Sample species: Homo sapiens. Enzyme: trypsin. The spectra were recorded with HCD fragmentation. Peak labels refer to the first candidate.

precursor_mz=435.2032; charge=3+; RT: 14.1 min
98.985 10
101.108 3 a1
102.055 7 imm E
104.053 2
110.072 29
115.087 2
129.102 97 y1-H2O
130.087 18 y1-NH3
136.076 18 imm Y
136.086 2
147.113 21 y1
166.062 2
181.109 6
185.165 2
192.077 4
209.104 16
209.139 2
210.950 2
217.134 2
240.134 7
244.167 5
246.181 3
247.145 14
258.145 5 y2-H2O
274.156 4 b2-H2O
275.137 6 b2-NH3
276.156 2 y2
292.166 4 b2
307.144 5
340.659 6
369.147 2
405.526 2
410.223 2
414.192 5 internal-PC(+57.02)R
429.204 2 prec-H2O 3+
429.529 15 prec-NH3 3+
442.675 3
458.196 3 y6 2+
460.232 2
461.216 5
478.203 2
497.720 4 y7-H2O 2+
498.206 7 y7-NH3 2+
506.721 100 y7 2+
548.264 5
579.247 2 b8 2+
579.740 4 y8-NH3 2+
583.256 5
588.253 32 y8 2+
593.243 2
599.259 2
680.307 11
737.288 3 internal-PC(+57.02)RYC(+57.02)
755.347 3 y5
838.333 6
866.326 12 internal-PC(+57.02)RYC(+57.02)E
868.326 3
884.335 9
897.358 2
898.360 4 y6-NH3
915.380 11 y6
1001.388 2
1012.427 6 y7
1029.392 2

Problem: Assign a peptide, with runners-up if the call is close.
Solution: KYPC(+57.02)RYC(+57.02)EK
Certainty: secure, 99%
Alternative assignments: nothing close

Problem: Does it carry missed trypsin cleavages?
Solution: The number of missed sites is 2: after K1 and R5.

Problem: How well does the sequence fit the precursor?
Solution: Error +2.2 ppm vs. calculated m/z 435.2022.